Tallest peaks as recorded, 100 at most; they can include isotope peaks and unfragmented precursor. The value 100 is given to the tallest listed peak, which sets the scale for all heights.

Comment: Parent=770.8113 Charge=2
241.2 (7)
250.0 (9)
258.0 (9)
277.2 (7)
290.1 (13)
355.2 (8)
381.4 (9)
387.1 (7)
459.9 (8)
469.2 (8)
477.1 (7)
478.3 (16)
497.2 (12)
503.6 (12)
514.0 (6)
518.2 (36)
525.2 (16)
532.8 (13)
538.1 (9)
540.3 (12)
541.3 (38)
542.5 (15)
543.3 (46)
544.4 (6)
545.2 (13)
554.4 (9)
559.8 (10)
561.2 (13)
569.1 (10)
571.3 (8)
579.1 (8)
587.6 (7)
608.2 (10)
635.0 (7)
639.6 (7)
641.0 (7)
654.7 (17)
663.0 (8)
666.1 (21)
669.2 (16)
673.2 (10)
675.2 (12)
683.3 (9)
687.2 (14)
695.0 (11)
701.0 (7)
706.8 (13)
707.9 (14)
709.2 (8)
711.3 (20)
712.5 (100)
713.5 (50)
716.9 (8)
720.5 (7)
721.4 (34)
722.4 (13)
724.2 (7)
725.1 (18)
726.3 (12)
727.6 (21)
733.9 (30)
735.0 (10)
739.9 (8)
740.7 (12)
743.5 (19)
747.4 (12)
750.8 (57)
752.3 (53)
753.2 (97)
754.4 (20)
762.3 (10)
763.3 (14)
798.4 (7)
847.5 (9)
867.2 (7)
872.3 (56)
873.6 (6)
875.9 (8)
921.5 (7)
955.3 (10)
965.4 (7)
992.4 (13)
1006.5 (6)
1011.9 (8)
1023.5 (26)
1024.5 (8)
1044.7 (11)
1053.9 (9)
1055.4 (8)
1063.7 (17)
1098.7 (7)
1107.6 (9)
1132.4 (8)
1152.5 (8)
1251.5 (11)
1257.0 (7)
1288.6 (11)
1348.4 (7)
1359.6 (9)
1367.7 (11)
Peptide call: LFQEC(+47.98)C(+57.02)PHSTDR - highly likely, 90%
Mods: trioxidation on C5 and carbamidomethylation on C6
Formula: C61H93N19O24S2
Error: -0.1 ppm
Species: Homo sapiens
Residues whose order the peaks leave open: L1-Q3, P7-H8, S9-T10, D11-R12
What each peak is: 290.1 y2, 478.3 y4, 518.2 b4, 669.2 b5, 712.5 y6, 713.5 y6 iso1, 872.3 y7, 1023.5 y8, 1024.5 y8 iso1, 1132.4 b9-H2O, 1152.5 y9, 1251.5 b10, 1348.4 b11-H2O

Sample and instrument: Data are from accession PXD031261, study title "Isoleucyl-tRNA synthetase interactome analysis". The specimen is from Homo sapiens. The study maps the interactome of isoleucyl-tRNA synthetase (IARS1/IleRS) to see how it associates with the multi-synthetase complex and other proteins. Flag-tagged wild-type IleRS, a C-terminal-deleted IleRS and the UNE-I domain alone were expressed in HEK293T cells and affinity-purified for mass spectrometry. Sample details: strain: HEK293T; material: cells; extract: anti-Flag affinity purification eluate, in-gel tryptic digest. Digestion of the proteins employed trypsin. Setup: Orbitrap Fusion Lumos, CID. Expect fragment mass errors of up to 0.5 m/z.